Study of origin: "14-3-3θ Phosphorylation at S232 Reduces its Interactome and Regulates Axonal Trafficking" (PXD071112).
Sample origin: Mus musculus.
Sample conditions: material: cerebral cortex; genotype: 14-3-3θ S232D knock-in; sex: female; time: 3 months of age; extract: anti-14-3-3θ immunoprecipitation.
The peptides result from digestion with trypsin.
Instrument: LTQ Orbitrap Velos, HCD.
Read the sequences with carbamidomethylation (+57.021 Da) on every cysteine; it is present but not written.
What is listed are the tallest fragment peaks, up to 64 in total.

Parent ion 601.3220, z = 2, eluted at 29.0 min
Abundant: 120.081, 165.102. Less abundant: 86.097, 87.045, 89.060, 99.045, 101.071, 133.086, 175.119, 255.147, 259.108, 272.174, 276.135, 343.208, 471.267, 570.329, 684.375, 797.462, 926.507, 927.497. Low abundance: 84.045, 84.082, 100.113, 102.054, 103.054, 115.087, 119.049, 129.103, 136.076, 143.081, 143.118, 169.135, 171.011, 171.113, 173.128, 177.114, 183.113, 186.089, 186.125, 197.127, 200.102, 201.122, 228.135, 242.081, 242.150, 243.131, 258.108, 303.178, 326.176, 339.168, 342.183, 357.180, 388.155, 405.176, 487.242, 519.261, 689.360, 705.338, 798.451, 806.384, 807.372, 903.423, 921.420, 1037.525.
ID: FQELNVQAPR - very strong
Modifications: none
Molecular formula: C53H84N16O16
Error: +3.6 ppm
Matched intensity: 57%
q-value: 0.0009
Residues whose order the peaks leave open: F1-Q2
Annotated peaks:
- imm F, 120.081
- imm L/I, 86.097
- y1, 175.119
- y8, 926.507
- b2, 276.135
- y7, 797.462
- y6, 684.375
- y2, 272.174
- y2-NH3, 255.147
- b2-NH3, 259.108
- y4, 471.267
- imm Q, 101.071
- y3, 343.208
- y5, 570.329
- imm E-H2O, 84.045
- b3, 405.176
- int LN, 228.135
- y3-NH3, 326.176
- int QE, 258.108
- imm E, 102.054
- b3-NH3, 388.155
- y9-NH3, 1037.525
- int QA, 200.102
- int EL, 243.131